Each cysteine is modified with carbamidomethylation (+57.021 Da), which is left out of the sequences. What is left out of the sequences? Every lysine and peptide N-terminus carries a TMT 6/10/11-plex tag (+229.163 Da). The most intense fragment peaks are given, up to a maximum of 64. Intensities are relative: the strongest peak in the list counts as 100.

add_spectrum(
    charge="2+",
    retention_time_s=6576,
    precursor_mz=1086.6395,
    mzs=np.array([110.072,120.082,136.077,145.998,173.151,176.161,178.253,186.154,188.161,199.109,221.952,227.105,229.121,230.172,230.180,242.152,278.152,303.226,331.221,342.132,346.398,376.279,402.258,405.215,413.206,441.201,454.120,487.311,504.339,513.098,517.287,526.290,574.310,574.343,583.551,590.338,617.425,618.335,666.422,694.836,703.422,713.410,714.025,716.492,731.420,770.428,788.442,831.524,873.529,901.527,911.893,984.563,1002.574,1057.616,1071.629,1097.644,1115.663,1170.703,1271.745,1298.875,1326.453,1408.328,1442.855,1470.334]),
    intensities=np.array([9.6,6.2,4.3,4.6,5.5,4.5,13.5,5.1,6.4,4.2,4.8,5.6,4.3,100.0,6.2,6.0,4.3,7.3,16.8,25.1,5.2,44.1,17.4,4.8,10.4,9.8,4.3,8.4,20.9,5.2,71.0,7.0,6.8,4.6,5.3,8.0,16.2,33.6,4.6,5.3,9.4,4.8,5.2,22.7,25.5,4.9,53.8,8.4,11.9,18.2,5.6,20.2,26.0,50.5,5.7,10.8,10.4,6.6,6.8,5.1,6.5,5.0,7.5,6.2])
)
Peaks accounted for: y1 at 376.28, y2 at 504.34, y3 at 617.43, y4 at 716.49, y5 at 831.52, y7 at 1057.62, y8 at 1170.70, y9 at 1271.75, b1 at 331.22, b2 at 402.26, b3 at 517.29, b4 at 618.34, b5 at 731.42, b6 at 788.44, b7 at 901.53, b8 at 1002.57, b9 at 1115.66, y2-NH3 at 487.31, b5-H2O at 713.41, b6-H2O at 770.43, b8-H2O at 984.56, b9-H2O at 1097.64, a1 at 303.23, a4 at 590.34, a5 at 703.42, a7 at 873.53, PE-CO internal at 199.11, PE internal at 227.11, LQ internal at 242.15, PED internal at 342.13, PEDV internal at 441.20, cleaved tag at 230.17
Potential peptides: {"TADTIGITIPEDVLQK": "99%"}
PTMs: only the fixed ones
Calculated mass: 2171.2455 Da
Backbone bonds with an ion: 14 of 15
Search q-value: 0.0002
From protein: ABC transporter substrate-binding protein (Dhaf_4553, B8FWQ6)
Protein's organism: Desulfitobacterium hafniense
Measured neutral mass: 2171.264 Da
Residues whose order the peaks leave open: P10-E11

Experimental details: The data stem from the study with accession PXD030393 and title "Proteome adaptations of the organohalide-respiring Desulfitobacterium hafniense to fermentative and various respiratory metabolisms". The biological source of the sample is Desulfitobacterium hafniense DCB-2. The sample: strain: DCB-2; material: cells; extract: OFF-Gel peptide fraction; fraction: 01. The digestion used trypsin. Acquisition: HCD on Orbitrap Fusion Lumos.